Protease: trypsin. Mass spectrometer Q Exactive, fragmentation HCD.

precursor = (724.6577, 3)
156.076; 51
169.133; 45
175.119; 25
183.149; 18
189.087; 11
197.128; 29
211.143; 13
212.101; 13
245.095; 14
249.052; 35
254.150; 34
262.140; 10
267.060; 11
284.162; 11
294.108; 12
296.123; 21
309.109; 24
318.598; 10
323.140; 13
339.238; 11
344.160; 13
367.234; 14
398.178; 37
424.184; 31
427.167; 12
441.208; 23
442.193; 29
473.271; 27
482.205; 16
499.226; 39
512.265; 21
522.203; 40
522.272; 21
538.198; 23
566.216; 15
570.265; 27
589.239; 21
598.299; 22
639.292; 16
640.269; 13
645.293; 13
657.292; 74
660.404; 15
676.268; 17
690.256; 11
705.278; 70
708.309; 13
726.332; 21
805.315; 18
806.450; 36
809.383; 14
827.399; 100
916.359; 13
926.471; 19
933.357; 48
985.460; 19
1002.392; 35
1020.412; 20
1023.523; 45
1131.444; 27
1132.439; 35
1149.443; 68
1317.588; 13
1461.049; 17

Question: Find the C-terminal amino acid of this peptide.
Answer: It is histidine (H).

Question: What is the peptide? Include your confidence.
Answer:
* SGSGYHSEQSEPVGLSATGNAH - high

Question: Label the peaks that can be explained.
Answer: 156.076 -> y1, 169.133 -> int. PV-CO, 197.128 -> int. PV, 254.150 -> int. PVG, 344.160 -> int. ATGN, 367.234 -> int. PVGL, 398.178 -> y4, 442.193 -> int. QSEP, 482.205 -> y5-NH3, 499.226 -> y5, 512.265 -> y11^2+, 566.216 -> b11-H2O^2+, 570.265 -> y6, 589.239 -> b6, 639.292 -> y7-H2O, 640.269 -> y7-NH3, 657.292 -> y7, 676.268 -> b7, 805.315 -> b8, 809.383 -> y9-H2O, 827.399 -> y9, 916.359 -> b9-NH3, 926.471 -> y10, 933.357 -> b9, 1002.392 -> b10-H2O, 1020.412 -> b10, 1023.523 -> y11, 1131.444 -> b11-H2O, 1132.439 -> b11-H2O iso1, 1149.443 -> b11

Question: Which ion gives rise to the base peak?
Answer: The peak at m/z 827.399 belongs to y9, i.e. the last 9 residues (GLSATGNAH), charge 1+.